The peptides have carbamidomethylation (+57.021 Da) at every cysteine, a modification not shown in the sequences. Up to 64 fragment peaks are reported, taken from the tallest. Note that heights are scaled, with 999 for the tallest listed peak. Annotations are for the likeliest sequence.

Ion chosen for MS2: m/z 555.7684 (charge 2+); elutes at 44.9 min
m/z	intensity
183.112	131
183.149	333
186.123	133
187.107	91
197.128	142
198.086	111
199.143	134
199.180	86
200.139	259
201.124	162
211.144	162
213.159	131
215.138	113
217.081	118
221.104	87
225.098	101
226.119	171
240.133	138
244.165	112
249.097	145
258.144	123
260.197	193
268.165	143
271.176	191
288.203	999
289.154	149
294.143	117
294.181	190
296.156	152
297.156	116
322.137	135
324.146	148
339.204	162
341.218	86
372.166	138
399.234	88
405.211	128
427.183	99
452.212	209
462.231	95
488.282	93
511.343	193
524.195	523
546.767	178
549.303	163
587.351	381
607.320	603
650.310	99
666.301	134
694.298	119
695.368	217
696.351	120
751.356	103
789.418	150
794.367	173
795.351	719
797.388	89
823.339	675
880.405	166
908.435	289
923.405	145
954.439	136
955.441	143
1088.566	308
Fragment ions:
288.203,y2 +IR
488.282,y4 +AE
587.351,y5 +V
294.181,y5(2+)
524.195,b4
694.298,b6 +VA
823.339,b7 +E
271.176,y2-NH3
399.234,y3-H2O
923.405,y7-NH3
666.301,a6
546.767,prec-H2O(2+)
Possible identities:
- GLEWVAEIR, carrying a potassium ion in place of a proton (+37.956 Da) at an undetermined site (90%)

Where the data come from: Digestion enzyme: trypsin. The instrument in this experiment was Q Exactive; ions were fragmented by HCD.